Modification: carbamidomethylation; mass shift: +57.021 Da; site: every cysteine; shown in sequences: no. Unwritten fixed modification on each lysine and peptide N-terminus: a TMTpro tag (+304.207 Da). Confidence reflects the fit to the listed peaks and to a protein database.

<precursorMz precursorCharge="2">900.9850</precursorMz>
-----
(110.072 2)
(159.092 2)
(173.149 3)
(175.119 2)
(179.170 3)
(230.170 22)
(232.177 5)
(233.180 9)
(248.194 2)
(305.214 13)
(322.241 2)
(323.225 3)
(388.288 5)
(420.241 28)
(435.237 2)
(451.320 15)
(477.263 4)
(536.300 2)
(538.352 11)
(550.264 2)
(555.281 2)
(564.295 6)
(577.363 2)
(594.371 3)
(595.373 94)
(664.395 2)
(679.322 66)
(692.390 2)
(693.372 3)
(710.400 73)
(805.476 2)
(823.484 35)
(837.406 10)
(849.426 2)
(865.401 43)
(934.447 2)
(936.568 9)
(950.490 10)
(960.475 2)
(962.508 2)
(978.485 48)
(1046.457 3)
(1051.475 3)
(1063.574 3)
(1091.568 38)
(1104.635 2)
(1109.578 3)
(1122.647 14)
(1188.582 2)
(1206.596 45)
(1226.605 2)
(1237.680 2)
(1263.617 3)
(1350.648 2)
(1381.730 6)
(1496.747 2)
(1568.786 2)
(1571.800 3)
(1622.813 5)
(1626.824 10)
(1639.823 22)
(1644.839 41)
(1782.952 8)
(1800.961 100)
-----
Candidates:
1) DGSDWILN(deam)GSK - secure
Molecular formula: C67[13C]14H127N15[15N]4O26
Monoisotopic mass: 1799.9551 Da
Backbone bonds with an ion: 10 of 10
Taxon: Python bivittatus
Precursor neutral mass: 1799.955 Da
Order not fixed by the main ion series: none
Matched peaks: 451.320 y1+ +K | 538.352 y2+ +S | 595.373 y3+ +G | 710.400 y4+ +N(deam) | 823.484 y5+ +L | 936.568 y6+ +I | 1122.647 y7+ +W | 1237.680 y8+ +D | 1381.730 y10+ +GS | 420.241 b1+ +D | 477.263 b2+ +G | 564.295 b3+ +S | 679.322 b4+ +D | 865.401 b5+ +W | 978.485 b6+ +I | 1091.568 b7+ +L | 1206.596 b8+ +N(deam) | 1263.617 b9+ +G | 1350.648 b10+ +S | 577.363 y3-H2O+ | 692.390 y4-H2O+ | 693.372 y4-NH3+ | 805.476 y5-H2O+ | 1104.635 y7-H2O+ | 960.475 b6-H2O+ | 1188.582 b8-H2O+ | 536.300 a3+ | 837.406 a5+ | 950.490 a6+ | 1063.574 a7+ | 1800.961 precursor+ | 159.092 imm W | 305.214 cleaved tag

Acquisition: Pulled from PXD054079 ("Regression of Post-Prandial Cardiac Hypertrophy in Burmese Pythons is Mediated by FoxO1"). Organism(s): Python bivittatus. Experimental condition: material: heart ventricle tissue; mixed: pooled feeding timepoints (TMT multiplex). The proteins were cleaved with trypsin. Instrument = Q Exactive HF-X. Fragment m/z values are singly charged equivalents where a charge could be assigned, and as recorded otherwise.